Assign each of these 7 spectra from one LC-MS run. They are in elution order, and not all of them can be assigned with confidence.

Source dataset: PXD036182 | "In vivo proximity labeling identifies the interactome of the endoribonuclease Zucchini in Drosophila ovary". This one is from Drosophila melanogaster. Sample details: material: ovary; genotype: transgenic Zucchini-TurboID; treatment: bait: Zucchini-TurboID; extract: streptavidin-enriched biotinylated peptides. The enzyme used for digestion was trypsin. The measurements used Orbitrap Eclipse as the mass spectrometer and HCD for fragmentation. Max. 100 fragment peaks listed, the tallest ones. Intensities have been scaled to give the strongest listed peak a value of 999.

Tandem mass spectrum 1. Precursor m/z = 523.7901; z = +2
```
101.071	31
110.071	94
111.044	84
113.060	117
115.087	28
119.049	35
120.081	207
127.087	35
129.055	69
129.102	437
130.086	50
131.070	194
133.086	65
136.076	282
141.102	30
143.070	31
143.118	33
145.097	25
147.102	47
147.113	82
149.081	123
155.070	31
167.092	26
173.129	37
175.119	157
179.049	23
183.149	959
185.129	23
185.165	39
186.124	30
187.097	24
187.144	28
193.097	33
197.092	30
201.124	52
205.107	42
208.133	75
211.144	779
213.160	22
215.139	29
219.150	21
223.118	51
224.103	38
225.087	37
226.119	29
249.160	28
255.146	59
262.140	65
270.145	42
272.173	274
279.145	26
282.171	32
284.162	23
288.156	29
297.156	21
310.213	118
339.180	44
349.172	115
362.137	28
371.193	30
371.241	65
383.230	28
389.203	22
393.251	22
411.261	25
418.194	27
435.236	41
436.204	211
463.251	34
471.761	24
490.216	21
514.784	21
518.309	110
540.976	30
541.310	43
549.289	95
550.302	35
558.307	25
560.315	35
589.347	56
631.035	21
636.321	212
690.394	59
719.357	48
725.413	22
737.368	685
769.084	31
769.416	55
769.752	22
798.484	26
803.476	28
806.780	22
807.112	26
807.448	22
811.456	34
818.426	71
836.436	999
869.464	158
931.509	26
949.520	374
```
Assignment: PLVTSLSSDK
Confidence: 0.99
Identified fragments: 129.102 (y1-H2O), 130.086 (y1-NH3), 147.113 (y1), 173.129 (internal VT-CO), 183.149 (a2), 185.165 (internal LV-CO), 201.124 (internal VT), 211.144 (b2), 213.160 (internal LV), 262.140 (y2), 270.145 (internal VTS-H2O), 288.156 (internal VTS), 310.213 (b3), 349.172 (y3), 389.203 (internal TSLS), 393.251 (b4-H2O), 411.261 (b4), 418.194 (y4-H2O), 436.204 (y4), 514.784 (precursor-H2O++), 549.289 (y5), 636.321 (y6), 719.357 (y7-H2O), 737.368 (y7), 818.426 (y8-H2O), 836.436 (y8), 931.509 (y9-H2O), 949.520 (y9)

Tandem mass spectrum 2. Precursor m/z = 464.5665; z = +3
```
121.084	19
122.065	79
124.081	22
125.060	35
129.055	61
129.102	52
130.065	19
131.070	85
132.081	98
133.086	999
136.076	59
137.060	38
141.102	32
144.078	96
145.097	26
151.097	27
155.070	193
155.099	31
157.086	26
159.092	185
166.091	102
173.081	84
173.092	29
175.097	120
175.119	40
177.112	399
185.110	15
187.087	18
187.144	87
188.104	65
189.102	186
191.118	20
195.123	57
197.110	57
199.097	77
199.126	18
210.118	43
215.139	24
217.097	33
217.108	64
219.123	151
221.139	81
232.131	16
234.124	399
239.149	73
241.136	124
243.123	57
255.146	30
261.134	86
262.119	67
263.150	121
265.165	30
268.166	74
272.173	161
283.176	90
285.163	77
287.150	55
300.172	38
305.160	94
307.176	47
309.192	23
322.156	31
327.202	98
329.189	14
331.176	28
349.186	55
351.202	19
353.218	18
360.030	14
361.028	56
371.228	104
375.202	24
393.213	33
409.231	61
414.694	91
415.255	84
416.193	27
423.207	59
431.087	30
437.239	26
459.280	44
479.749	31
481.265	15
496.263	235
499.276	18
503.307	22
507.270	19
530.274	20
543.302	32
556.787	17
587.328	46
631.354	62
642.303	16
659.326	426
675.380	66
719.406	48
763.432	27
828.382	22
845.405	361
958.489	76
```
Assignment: [Carbamidomethyl]-GFATLWYSHPR
Confidence: 0.70
Identified fragments: 136.076 (imm. Y), 159.092 (imm. W), 175.119 (y1), 234.124 (a2), 255.146 (y2-NH3), 262.119 (b2), 272.173 (y2), 305.160 (a3), 409.231 (y3), 414.694 (y6-NH3++), 416.193 (b4-H2O), 423.207 (y6++), 479.749 (y7++), 496.263 (y4), 530.274 (y8++), 556.787 (y9-H2O++), 642.303 (y5-NH3), 659.326 (y5), 828.382 (y6-NH3), 845.405 (y6), 958.489 (y7)

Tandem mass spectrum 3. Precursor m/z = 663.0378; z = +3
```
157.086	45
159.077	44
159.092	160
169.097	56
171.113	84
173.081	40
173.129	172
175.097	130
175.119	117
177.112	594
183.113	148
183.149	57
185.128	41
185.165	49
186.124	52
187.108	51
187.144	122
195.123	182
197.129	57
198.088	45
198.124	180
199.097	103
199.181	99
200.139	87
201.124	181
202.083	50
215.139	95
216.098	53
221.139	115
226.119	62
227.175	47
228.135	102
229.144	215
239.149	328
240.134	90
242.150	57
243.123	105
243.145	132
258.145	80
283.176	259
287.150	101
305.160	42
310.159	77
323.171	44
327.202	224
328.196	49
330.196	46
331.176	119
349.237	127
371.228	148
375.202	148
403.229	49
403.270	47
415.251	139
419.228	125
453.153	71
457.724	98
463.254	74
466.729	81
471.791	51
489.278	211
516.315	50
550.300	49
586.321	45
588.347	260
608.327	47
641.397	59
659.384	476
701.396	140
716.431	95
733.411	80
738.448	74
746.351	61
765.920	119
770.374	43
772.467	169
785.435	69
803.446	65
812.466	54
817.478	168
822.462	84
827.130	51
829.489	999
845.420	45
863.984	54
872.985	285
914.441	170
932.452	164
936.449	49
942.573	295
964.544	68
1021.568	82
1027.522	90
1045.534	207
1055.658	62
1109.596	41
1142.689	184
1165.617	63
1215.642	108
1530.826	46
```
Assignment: GK[Carbamidomethyl]TIEC[Carbamidomethyl]VSLIGLAVGREK
Confidence: 0.45
Also possible: [Carbamidomethyl]-GKTIEC[Carbamidomethyl]VSLIGLAVGREK, probability 0.25
These differ only in where the modification sits.
Identified fragments, taking the likeliest candidate: 169.097 (internal VS-H2O), 171.113 (internal IG), 173.129 (internal SL-CO), 183.113 (internal SL-H2O), 185.128 (internal LA), 187.108 (internal VS), 187.144 (internal TI-CO), 197.129 (internal TI-H2O), 199.181 (internal LI-CO), 201.124 (internal SL), 215.139 (internal TI), 226.119 (b2-NH3), 227.175 (internal LI), 228.135 (internal AVG), 229.144 (b4++), 242.150 (internal GLA), 243.145 (b2), 258.145 (y2-H2O), 330.196 (y6++), 371.228 (internal SLIG), 415.251 (y8++), 457.724 (b8-H2O++), 466.729 (b8++), 471.791 (y9++), 489.278 (y4), 586.321 (b5), 588.347 (y5), 608.327 (b11++), 659.384 (y6), 701.396 (y13++), 746.351 (b6), 765.920 (y14++), 772.467 (y7), 812.466 (y8-NH3), 822.462 (y15++), 829.489 (y8), 845.420 (b7), 863.984 (y16-H2O++), 872.985 (y16++), 914.441 (b8-H2O), 932.452 (b8), 942.573 (y9), 1027.522 (b9-H2O), 1045.534 (b9), 1055.658 (y10), 1142.689 (y11), 1215.642 (b11), 1530.826 (y14)

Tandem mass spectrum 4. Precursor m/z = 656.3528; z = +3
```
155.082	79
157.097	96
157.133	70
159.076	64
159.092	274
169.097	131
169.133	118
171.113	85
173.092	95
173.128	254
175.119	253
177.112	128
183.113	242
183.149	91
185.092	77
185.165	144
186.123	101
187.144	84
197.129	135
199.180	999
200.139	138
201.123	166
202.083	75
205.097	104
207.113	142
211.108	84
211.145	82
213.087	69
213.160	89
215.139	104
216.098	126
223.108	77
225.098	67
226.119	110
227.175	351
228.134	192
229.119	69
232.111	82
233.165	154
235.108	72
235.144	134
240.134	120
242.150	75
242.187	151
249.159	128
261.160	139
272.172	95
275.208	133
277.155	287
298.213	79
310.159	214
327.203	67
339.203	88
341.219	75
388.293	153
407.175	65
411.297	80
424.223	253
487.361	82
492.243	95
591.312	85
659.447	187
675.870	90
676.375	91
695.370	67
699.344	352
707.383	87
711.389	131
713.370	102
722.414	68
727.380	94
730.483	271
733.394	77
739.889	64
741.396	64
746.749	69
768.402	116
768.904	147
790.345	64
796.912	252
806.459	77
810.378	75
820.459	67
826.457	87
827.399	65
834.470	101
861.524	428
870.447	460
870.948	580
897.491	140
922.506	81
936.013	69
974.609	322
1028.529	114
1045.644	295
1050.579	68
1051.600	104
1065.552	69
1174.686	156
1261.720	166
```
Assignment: IIFGGGC[Carbamidomethyl]SEALMATAVLKK selected as M+1
Confidence: 0.90
Identified fragments: 199.180 (a2), 227.175 (b2), 275.208 (y2), 388.293 (y3), 487.361 (y4), 659.447 (y6), 730.483 (y7), 739.889 (y14++), 768.402 (y15++), 768.904 (y15++ M+1), 796.912 (y16++), 861.524 (y8), 870.447 (y17++), 870.948 (y17++ M+1), 974.609 (y9), 1045.644 (y10), 1174.686 (y11), 1261.720 (y12)

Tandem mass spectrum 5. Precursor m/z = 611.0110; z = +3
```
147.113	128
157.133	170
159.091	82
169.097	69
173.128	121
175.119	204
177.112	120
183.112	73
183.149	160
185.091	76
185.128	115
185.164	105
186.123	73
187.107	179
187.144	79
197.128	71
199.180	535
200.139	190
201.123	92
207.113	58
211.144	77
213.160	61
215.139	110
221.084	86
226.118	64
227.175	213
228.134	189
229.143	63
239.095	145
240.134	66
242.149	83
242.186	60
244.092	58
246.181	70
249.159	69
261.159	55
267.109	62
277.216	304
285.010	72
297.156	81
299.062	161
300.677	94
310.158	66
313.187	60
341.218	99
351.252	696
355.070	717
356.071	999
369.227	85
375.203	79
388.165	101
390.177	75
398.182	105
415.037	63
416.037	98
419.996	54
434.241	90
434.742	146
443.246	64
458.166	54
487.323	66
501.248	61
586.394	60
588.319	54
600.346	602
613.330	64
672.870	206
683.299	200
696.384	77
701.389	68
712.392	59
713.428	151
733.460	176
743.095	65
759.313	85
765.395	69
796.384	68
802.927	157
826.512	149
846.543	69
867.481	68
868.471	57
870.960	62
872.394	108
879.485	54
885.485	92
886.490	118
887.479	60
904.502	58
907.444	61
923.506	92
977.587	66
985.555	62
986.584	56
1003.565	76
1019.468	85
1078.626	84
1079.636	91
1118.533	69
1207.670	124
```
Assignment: ILPYHETMIFVQIVK
Confidence: 0.99
Identified fragments: 147.113 (y1), 199.180 (a2), 227.175 (b2), 246.181 (y2), 487.323 (y4), 586.394 (y5), 672.870 (y11++), 733.460 (y6), 802.927 (y13++), 846.543 (y7), 977.587 (y8), 1078.626 (y9), 1079.636 (y9 M+1), 1207.670 (y10)

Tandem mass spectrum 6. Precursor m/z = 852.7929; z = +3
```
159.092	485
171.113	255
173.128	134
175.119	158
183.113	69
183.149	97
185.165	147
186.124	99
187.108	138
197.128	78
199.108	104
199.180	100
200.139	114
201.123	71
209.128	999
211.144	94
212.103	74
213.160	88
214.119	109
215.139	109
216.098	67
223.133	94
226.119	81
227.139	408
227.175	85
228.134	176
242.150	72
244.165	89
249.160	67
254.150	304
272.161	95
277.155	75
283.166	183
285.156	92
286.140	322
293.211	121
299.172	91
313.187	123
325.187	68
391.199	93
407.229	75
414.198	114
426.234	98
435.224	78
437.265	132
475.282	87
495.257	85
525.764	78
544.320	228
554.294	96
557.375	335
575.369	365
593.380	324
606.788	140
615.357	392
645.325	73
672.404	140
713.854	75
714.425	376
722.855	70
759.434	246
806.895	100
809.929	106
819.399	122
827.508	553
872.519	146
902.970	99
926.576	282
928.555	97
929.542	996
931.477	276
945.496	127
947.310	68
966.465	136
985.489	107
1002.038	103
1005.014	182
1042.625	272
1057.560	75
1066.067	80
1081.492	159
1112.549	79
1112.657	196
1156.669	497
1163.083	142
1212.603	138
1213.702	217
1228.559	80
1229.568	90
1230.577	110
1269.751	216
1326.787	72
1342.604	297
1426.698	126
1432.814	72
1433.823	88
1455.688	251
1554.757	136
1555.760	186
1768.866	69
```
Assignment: TPNLQLSGSC[Carbamidomethyl]TALTWVLVAGSRPK
Confidence: 0.99
Identified fragments: 159.092 (imm. W), 171.113 (a2), 199.108 (b2), 216.098 (internal AGS), 227.139 (y2-NH3), 228.134 (internal VAG), 244.165 (y2), 285.156 (a3), 325.187 (internal PNL), 426.234 (b4), 544.320 (y5), 554.294 (b5), 615.357 (y6), 714.425 (y7), 827.508 (y8), 926.576 (y9), 945.496 (y18++), 1002.038 (y19++), 1057.560 (y20-NH3++), 1066.067 (y20++), 1112.657 (y10), 1213.702 (y11), 1230.577 (b12), 1326.787 (y12), 1426.698 (b14-H2O)

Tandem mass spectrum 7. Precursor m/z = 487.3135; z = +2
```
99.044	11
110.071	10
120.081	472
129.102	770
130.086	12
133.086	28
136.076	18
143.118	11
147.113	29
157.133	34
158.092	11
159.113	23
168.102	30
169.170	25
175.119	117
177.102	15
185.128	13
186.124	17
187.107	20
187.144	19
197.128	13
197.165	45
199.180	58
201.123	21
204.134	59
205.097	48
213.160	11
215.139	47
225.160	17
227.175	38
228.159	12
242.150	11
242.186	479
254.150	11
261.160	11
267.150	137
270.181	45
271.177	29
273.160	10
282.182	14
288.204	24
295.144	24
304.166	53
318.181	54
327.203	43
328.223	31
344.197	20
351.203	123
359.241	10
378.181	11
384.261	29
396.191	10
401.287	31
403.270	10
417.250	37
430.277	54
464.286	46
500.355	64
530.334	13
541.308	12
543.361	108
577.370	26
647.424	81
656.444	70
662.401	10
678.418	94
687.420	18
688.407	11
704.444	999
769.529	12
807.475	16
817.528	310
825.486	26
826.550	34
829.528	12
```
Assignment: FGLLLAAIR
Confidence: 0.99
Identified fragments: 120.081 (imm. F), 158.092 (y1-NH3), 175.119 (y1), 177.102 (a2), 205.097 (b2), 271.177 (y2-NH3), 288.204 (y2), 318.181 (b3), 359.241 (y3), 430.277 (y4), 543.361 (y5), 656.444 (y6), 769.529 (y7), 826.550 (y8)